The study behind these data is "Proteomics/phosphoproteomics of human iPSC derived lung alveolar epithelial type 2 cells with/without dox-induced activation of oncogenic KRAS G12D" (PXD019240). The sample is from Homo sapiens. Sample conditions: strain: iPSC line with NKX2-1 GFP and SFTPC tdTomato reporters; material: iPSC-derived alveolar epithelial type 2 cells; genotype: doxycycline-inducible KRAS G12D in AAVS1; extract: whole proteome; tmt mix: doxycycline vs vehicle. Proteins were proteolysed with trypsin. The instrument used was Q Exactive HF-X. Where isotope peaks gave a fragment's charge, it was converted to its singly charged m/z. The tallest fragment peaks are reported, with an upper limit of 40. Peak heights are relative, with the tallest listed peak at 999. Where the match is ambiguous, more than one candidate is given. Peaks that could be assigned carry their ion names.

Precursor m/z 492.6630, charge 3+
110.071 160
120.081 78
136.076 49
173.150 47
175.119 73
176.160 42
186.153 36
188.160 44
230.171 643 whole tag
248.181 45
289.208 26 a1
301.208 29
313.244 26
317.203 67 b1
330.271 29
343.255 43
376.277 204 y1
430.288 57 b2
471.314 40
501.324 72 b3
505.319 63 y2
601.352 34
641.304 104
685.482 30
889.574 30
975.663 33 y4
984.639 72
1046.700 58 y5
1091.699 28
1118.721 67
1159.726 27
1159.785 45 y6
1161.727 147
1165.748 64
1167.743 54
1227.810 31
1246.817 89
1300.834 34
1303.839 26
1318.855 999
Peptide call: [TMT6plex]-SLALK[TMT6plex]EK[TMT6plex], 90%; alternatively [TMT6plex]-SIALK[TMT6plex]EK[TMT6plex], 5%
I/L variants: identical fragment masses.
Molecular formula: C59[13C]12H125N12[15N]3O17
Theoretical neutral mass: 1474.9691 Da
Precursor mass error: -1.3 ppm
Bond coverage: 5 of 6
Measured neutral mass: 1474.967 Da